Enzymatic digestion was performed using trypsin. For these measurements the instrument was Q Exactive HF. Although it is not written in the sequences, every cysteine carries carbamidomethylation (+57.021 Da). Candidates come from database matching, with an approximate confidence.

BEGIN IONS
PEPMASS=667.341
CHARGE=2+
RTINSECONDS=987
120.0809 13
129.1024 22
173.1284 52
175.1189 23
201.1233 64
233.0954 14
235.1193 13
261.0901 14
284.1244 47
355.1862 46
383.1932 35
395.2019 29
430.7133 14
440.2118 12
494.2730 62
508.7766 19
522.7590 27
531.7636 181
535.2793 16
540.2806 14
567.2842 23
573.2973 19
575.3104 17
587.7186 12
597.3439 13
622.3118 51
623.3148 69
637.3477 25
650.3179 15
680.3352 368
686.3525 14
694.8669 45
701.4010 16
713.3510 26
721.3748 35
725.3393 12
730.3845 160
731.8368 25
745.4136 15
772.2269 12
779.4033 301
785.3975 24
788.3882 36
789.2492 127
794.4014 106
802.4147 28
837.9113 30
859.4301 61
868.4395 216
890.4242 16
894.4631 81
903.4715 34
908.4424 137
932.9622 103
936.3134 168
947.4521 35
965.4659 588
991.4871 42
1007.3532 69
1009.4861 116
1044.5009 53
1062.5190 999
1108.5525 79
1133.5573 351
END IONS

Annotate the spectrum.
y1 = 175.1189, y3 = 395.2019, y4 = 494.2730, y5 = 623.3148, y6 = 680.3352, y7 = 779.4033, y8 = 908.4424, y9 = 965.4659, y10 = 1062.5190, y10++ = 531.7636, y11 = 1133.5573, y11++ = 567.2842, b2 = 201.1233, y9-H2O = 947.4521, y10-H2O = 1044.5009, y10-H2O++ = 522.7590, a2 = 173.1284, internal PGE = 284.1244, internal PGEV = 383.1932, internal PGEVG = 440.2118

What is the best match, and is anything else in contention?
1) TVAPGEVGEVGYR (firm)

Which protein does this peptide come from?
phenylalanine--tRNA ligase (PPAR00522_LOCUS5821, A0A7S0YCZ8, Polytomella parva), residues 93 to 105.

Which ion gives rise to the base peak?
Identity of m/z 1062.5190: y10 - the last 10 residues (PGEVGEVGYR), charge 1+.